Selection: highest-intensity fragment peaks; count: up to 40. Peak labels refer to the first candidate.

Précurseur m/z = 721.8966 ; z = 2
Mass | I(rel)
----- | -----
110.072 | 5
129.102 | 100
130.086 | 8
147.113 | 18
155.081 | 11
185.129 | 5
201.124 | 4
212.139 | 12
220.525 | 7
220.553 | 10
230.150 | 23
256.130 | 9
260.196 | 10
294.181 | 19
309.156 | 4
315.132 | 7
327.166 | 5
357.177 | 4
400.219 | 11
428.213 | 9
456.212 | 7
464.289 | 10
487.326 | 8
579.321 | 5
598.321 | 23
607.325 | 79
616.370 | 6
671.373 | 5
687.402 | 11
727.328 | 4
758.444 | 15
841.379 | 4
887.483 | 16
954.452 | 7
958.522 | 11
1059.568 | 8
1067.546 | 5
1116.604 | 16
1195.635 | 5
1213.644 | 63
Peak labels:
147.113 → y1 +K
260.196 → y2 +L
487.326 → y5 +GGI
616.370 → y6 +E
687.402 → y7 +A
758.444 → y8 +A
887.483 → y9 +E
958.522 → y10 +A
1059.568 → y11 +T
1213.644 → y13 +PG
607.325 → y13(2+)
671.373 → y14(2+) +K
230.150 → b2 +TK
129.102 → y1-18
130.086 → y1-17
1195.635 → y13-18
598.321 → y13-18(2+)
212.139 → b2-18
155.081 → internal-PG
256.130 → internal-PGT
315.132 → internal-AEGG
327.166 → internal-PGTA
357.177 → internal-EGGI
456.212 → internal-PGTAE
Peptide call: TKPGTAEAAEGGILK
Match confidence: 99%
Modified residues: none
Precursor error: +0.7 ppm
Share of listed intensity explained: 79%
Bonds covered: 11 of 14
Source protein: Ubiquinol-cytochrome c reductase complex assembly factor 1 (Uqcc1, Q9VRZ7)
Observed mass: 1441.779 Da

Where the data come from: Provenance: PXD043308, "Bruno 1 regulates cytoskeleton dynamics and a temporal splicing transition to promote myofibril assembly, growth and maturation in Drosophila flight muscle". The specimen is from Drosophila melanogaster. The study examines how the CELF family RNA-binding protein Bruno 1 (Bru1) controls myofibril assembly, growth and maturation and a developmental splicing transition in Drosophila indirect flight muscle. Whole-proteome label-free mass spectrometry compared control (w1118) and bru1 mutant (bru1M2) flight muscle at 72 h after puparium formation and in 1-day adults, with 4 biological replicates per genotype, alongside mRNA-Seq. Conditions of this sample: material: flight muscle. The protease used was trypsin. Instrument used: Q Exactive HF. Fragmentation used: HCD.